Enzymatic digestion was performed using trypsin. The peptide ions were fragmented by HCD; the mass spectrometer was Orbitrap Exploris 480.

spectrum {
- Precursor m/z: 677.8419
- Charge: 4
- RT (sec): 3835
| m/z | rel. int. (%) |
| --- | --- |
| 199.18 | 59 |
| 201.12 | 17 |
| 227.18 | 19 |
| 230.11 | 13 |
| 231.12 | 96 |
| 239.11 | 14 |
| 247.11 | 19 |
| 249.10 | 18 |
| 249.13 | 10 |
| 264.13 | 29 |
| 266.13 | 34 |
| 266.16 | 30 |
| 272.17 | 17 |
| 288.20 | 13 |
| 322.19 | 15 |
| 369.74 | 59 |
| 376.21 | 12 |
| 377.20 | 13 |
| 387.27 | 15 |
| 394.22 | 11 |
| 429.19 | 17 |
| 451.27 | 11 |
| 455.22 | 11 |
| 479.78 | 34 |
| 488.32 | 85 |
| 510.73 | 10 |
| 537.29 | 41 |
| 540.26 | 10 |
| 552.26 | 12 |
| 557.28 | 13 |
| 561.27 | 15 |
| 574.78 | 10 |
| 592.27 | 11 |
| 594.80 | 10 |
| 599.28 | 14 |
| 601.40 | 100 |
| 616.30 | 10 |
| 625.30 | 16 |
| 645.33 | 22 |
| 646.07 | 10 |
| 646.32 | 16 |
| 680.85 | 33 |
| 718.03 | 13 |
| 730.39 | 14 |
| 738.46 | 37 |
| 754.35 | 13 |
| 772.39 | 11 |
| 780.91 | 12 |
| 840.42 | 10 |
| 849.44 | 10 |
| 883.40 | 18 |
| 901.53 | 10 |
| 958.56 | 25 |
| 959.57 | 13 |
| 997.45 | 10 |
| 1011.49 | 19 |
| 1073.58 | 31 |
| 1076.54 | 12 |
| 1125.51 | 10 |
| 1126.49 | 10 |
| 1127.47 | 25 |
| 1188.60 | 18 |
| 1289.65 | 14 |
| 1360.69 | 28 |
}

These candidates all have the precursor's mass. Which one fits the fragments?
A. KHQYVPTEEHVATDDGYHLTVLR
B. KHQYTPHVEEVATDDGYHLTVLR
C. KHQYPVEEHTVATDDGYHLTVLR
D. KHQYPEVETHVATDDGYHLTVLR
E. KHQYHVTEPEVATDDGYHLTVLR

C.

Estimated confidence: 0.99
Peak annotations: y5 = 601.40; y4 = 488.32; y6^2 = 369.74; y9^2 = 537.29; y6 = 738.46; y8^2 = 479.78; internal-HQ = 266.13; y12^2 = 680.85; y9 = 1073.58; b2 = 266.16; y12 = 1360.69; y8 = 958.56; y11^2 = 645.33; b8 = 1011.49; y10 = 1188.60; internal-TV = 201.12; internal-HQY = 429.19; b10^2 = 625.30; y3 = 387.27; y11 = 1289.65; internal-HT = 239.11; y13^2 = 730.39; b3-NH3 = 377.20; b4 = 557.28; y19^3 = 718.03; y2 = 288.20; y19^2 = 1076.54; b3-H2O = 376.21; y14^2 = 780.91; y20^3 = 772.39; internal-PVEEH = 592.27; b3 = 394.22; internal-PVEE = 455.22; y7^2 = 451.27; y10^2 = 594.80; b10-H2O^2 = 616.30; b2-NH3 = 249.13; b4-NH3 = 540.26; b9^2 = 574.78; y15^2 = 849.44; y7 = 901.53